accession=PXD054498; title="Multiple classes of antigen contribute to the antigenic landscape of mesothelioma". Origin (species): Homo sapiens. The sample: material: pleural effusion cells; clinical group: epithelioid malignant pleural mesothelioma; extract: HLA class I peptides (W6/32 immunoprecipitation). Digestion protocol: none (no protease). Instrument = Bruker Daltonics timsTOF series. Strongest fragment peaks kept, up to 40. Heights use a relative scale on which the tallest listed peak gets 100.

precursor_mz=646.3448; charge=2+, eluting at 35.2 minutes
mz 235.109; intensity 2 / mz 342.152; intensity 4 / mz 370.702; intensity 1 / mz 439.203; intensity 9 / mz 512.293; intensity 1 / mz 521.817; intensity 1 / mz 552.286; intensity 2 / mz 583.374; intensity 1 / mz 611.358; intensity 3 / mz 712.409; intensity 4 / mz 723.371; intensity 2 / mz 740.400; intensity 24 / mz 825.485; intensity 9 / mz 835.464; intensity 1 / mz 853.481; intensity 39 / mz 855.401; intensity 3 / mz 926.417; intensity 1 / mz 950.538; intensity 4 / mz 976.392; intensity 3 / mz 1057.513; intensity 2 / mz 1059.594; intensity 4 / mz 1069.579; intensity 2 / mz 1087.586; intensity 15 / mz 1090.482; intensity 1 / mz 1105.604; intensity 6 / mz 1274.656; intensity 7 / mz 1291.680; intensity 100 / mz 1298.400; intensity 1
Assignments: 342.152 [y2], 439.203 [y3], 552.286 [y4], 512.293 [b4], 611.358 [b5], 740.400 [b6], 370.702 [b6^2+], 853.481 [b7], 950.538 [b8], 1087.586 [b9], 723.371 [b6-NH3], 835.464 [b7-H2O], 1069.579 [b9-H2O], 712.409 [a6], 825.485 [a7], 1059.594 [a9], 1291.680 [precursor]
Proposed sequence: RLNQVELPHW
Confidence in the match: confident
Modified residues: none; Formula: C59H90N18O15; Monoisotopic mass: 1290.6833 Da; Precursor error: -6.4 ppm; Explained intensity: 89%; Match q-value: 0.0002; Source protein: Phosphatidylserine decarboxylase proenzyme, mitochondrial (PISD, Q9UG56); Measured neutral mass: 1290.675 Da